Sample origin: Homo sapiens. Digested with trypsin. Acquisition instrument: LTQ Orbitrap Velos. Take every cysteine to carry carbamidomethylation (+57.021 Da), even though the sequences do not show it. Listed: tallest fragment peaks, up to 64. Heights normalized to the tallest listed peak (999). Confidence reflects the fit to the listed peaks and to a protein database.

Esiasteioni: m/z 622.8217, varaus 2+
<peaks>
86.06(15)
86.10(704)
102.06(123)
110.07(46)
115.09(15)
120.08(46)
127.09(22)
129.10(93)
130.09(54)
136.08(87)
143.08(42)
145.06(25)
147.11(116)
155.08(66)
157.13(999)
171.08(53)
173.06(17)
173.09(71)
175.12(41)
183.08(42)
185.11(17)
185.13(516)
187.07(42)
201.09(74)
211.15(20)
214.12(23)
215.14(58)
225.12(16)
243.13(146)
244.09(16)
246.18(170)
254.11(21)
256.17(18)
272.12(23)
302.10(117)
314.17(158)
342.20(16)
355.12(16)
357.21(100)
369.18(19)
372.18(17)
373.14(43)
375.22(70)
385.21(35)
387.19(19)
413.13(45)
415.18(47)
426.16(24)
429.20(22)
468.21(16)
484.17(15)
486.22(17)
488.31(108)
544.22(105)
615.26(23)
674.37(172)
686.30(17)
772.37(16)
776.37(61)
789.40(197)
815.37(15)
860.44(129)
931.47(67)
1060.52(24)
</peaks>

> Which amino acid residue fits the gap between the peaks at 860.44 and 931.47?
The spacing comes out at 71.03. That corresponds to alanine (A), residue mass 71.04.

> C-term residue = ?
That is lysine (K).

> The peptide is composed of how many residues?
Number of residues: 12.

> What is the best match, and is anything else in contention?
{"ALEAAN(deam)GELEVK": 0.99}

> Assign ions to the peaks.
86.10,imm. L/I
102.06,imm. E
115.09,int(AA-CO)
129.10,y(1)-H2O
130.09,y(1)-NH3
143.08,int(AA)
145.06,int(N(deam)G-CO)
147.11,y(1)
157.13,a(2)
173.06,int(N(deam)G)
173.09,int(EA-CO)
183.08,int(EA-H2O)
185.13,b(2)
187.07,int(AN(deam))
201.09,int(EA)
215.14,int(LE-CO)
225.12,int(LE-H2O)
243.13,int(LE)
244.09,int(AN(deam)G)
246.18,y(2)
254.11,int(EAA-H2O)
272.12,int(EAA)
302.10,int(N(deam)GE)
314.17,b(3)
342.20,int(LEV)
357.21,y(3)-H2O
372.18,int(ELE)
373.14,int(AN(deam)GE)
375.22,y(3)
385.21,b(4)
415.18,int(N(deam)GEL)
429.20,int(GELE)
488.31,y(4)
674.37,y(6)
772.37,y(7)-NH3
789.40,y(7)
860.44,y(8)
931.47,y(9)
1060.52,y(10)